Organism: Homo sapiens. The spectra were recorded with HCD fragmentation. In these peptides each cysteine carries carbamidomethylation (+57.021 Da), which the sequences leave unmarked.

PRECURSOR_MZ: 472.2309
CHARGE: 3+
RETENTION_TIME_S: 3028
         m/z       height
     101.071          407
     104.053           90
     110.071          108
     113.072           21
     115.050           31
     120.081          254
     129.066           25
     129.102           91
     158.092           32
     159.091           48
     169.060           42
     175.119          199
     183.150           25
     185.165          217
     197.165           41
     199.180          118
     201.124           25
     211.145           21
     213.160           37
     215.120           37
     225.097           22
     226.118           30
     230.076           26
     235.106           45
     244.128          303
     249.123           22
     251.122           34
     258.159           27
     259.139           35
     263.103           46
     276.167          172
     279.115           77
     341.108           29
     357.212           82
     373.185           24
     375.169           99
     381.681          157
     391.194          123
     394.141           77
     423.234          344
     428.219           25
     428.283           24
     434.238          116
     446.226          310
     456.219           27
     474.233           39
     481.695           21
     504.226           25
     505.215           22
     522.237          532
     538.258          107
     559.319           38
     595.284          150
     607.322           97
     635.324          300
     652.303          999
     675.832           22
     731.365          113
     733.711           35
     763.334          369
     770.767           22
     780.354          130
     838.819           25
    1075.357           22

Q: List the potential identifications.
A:
- KDFMIQGGDFTR - 99%

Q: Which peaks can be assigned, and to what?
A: y1+ 175.119; y2+ 276.167; y3+ 423.234; y4+ 538.258; y5+ 595.284; y6+ 652.303; y7+ 780.354; b2+ 244.128; b3+ 391.194; b4+ 522.237; b5+ 635.324; y1-NH3+ 158.092; y2-H2O+ 258.159; y2-NH3+ 259.139; y7-NH3+ 763.334; y7-H2O++ 381.681; b2-H2O+ 226.118; b3-H2O+ 373.185; b4-H2O+ 504.226; b4-NH3+ 505.215; a5+ 607.322; internal GG 115.050; internal GGD 230.076; internal DF-CO 235.106; internal FT 249.123; internal FM-CO 251.122; internal DF 263.103; internal FM 279.115; internal DFM 394.141; imm. Q 101.071; imm. M 104.053; imm. F 120.081